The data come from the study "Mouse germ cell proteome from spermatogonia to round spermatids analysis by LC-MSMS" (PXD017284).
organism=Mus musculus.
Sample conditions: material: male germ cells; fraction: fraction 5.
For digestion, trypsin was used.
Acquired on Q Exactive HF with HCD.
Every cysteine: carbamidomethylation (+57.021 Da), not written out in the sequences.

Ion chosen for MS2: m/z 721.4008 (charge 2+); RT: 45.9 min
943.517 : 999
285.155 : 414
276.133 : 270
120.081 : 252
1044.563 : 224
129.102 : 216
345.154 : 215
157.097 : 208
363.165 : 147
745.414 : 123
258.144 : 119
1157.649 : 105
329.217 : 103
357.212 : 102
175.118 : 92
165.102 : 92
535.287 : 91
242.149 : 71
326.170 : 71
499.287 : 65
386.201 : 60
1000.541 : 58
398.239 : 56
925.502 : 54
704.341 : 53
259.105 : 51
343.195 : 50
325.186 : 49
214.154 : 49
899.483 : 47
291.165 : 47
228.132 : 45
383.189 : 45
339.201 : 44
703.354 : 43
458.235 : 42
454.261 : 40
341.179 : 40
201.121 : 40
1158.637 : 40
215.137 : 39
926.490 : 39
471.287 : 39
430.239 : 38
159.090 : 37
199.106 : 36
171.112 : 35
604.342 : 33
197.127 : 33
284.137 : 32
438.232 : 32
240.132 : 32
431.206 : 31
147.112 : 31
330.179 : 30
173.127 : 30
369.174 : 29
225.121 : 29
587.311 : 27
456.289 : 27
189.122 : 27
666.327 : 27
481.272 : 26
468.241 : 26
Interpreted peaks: 129.102 (a2), 157.097 (b2), 171.112 (internal TP-CO), 175.118 (y1), 197.127 (internal LT-H2O), 199.106 (internal TP), 214.154 (internal QL-CO), 215.137 (internal LT), 228.132 (internal VQ), 242.149 (internal QL), 285.155 (b3), 325.186 (internal QLT-H2O), 343.195 (internal QLT), 398.239 (b4), 481.272 (b5-H2O), 499.287 (b5), 745.414 (y7), 925.502 (y9-H2O), 926.490 (y9-NH3), 943.517 (y9), 1044.563 (y10), 1157.649 (y11)
Top hit: GVQLTPTPTSVVSR - good, 90%
Mods: none | Elemental formula: C62H108N18O21 | Theoretical neutral mass: 1440.7936 Da | Mass error: -4.6 ppm | Intensity explained: 53% | Cleavages seen: 6 of 13 | From protein: Predicted gene, 61617 (Gm61617, A0ABA7IXC7) | Residues: 794-807